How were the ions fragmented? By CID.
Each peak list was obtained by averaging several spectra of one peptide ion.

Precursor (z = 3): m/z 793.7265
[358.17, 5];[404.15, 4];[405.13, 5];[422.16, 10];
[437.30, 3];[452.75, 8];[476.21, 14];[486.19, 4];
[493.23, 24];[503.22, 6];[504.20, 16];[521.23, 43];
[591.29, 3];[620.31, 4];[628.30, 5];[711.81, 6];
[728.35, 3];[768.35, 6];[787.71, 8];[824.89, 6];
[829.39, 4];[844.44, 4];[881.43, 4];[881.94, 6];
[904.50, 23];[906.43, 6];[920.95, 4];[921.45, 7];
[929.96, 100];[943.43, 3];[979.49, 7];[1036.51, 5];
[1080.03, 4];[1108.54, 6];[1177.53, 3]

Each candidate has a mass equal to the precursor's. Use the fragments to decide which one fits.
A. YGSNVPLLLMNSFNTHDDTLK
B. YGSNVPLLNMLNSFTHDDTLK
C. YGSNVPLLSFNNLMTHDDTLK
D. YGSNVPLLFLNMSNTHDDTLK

Best fit: A
In terms of matched b and y ions, the counts are 17 for A, 15 for B, 14 for C and 15 for D.

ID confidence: 99%
Peak identities:
mz,ion
929.96,y16^2+
521.23,b5
493.23,a5
504.20,b5-NH3
422.16,b4
787.71,parent-H2O^3+
979.49,y17^2+
921.45,y16-NH3^2+
503.22,b5-H2O
824.89,y14^2+
881.94,y15^2+ isotope
768.35,y13^2+
1108.54,y20^2+
711.81,y12^2+
358.17,int. GSNV
1036.51,y18^2+
405.13,b4-NH3
1080.03,y19^2+
404.15,b4-H2O
920.95,y16-H2O^2+
881.43,y15^2+
844.44,b8
829.39,y7
728.35,y6
591.29,y5
437.30,int. PLLL
943.43,y8
1177.53,y10